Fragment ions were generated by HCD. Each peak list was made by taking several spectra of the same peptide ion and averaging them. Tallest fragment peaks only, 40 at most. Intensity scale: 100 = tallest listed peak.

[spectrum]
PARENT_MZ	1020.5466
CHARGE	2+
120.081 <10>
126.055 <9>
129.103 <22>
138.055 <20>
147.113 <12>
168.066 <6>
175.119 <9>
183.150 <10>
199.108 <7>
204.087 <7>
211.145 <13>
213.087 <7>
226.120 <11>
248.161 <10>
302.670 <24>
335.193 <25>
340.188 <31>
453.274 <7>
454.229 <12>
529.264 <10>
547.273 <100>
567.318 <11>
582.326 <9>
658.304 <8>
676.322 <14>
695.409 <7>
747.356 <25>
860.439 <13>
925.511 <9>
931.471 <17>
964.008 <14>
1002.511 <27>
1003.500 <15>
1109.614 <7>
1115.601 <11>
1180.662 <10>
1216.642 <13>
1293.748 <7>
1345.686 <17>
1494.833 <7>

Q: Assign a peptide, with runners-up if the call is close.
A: IPELNKETLAAIAEPDSTK, near certain, 99%

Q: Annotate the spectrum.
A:
- 129.103: y1-H2O+
- 147.113: y1+
- 183.150: a2+
- 211.145: b2+
- 213.087: internal PD
- 248.161: y2+
- 335.193: y3+
- 340.188: b3+
- 453.274: b4+
- 454.229: internal PELN
- 529.264: y5-H2O+
- 547.273: y5+
- 567.318: b5+
- 582.326: b11-NH3++
- 658.304: y6-H2O+
- 676.322: y6+
- 695.409: b6+
- 747.356: y7+
- 860.439: y8+
- 925.511: b8+
- 931.471: y9+
- 964.008: y18++
- 1002.511: y10+
- 1003.500: y10+ 13C
- 1109.614: b10+
- 1115.601: y11+
- 1180.662: b11+
- 1216.642: y12+
- 1293.748: b12+
- 1345.686: y13+

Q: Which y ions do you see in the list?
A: y1, y2, y3, y5, y6, y7, y8, y9, y10, y11, y12, y13 and y18.

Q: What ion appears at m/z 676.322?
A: m/z 676.322 = y6+; the last 6 residues (EPDSTK), charge 1+.

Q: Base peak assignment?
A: The peak at m/z 547.273 is assigned to y5+, which represents the last 5 residues (PDSTK), charge 1+.